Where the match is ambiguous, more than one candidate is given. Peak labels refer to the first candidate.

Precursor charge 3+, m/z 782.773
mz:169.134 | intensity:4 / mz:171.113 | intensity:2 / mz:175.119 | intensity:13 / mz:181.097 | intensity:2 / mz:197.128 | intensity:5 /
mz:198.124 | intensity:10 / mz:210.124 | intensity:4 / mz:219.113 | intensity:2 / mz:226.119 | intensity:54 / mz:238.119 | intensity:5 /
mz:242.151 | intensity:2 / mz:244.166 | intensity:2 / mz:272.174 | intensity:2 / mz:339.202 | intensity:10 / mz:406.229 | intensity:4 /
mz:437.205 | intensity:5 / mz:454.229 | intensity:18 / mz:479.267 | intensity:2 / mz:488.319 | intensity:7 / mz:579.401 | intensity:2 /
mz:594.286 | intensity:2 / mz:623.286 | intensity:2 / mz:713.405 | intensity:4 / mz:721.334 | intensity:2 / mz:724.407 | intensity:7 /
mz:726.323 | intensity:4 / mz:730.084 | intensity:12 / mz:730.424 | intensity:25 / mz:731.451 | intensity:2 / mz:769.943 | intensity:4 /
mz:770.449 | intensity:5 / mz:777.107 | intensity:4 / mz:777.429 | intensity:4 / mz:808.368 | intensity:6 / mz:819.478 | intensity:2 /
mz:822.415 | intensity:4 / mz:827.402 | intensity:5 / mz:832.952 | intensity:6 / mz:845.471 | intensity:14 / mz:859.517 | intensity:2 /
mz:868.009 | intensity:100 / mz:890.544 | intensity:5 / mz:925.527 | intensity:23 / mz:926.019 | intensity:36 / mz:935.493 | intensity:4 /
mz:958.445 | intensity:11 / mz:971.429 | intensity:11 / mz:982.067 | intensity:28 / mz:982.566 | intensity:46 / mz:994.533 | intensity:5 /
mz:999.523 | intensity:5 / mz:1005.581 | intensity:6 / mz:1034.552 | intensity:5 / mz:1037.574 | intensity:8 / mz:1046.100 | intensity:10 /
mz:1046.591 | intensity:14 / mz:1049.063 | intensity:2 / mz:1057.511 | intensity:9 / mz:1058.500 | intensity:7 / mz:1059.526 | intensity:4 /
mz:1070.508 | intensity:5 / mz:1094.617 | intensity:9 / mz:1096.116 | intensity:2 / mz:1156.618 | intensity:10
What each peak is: 175.119 is y1, 488.319 is y4, 845.471 is y7, 1156.618 is y10, 713.405 is y12^2+, 769.943 is y13^2+, 819.478 is y14^2+, 868.009 is y15^2+, 925.527 is y16^2+, 982.067 is y17^2+, 1046.100 is y18^2+, 1094.617 is y19^2+, 730.084 is y19^3+, 1037.574 is y18-NH3^2+, 238.119 is b3-H2O, 479.267 is b5-H2O, 594.286 is b6-H2O, 339.202 is PQI internal, 454.229 is PQID internal, 579.401 is PVLLR internal, 730.424 is y19^3+ iso1, 770.449 is y13^2+ iso1, 982.566 is y17^2+ iso1
Match: GTPQIDPVLLRPVDDLELTVR (confident)
PTMs: none | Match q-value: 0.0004 | Residues whose order the peaks leave open: G1-T2, L10-R11, P12-D14, D15-E17, L18-V20
Likely interfering peptide: AVVAHYADMVFAVYSDAESTAK [z=3] - 171.113 is b2, 406.229 is y4, 721.334 is y7, 808.368 is y8, 827.402 is b8, 958.445 is b9, 971.429 is y9, 1057.511 is b10

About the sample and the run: Enzyme: trypsin. Note that the instrument was Q Exactive.